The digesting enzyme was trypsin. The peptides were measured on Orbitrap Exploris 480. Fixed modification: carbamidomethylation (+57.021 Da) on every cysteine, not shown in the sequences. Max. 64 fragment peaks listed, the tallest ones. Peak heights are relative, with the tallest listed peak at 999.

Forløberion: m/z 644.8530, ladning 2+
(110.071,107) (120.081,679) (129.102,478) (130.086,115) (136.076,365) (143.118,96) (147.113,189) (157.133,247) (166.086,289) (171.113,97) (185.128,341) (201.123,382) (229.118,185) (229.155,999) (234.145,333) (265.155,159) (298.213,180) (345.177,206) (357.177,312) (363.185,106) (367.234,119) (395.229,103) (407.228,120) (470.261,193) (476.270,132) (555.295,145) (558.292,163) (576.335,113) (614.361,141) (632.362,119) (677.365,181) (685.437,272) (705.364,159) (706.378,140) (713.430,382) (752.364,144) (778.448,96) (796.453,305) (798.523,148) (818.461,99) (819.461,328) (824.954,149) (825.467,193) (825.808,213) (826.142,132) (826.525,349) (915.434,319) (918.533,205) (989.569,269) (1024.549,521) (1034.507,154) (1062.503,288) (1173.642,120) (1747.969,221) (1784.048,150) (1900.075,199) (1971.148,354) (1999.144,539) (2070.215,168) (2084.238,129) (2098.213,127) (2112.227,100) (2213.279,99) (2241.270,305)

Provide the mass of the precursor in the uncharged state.
Subtract 1.00728 from the m/z and multiply the result by 2: 1287.691 Da.

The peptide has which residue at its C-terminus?
F, that is, phenylalanine.

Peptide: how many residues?
The peptide has 11 residues.

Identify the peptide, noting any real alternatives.
DLQLKPTPMVF
Certainty: almost certain, 99%

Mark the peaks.
m/z 120.081: F immonium
m/z 166.086: y1
m/z 201.123: a2
m/z 229.118: b2
m/z 265.155: y2
m/z 357.177: b3
m/z 470.261: b4
m/z 778.448: b7-H2O
m/z 796.453: b7
m/z 1024.549: b9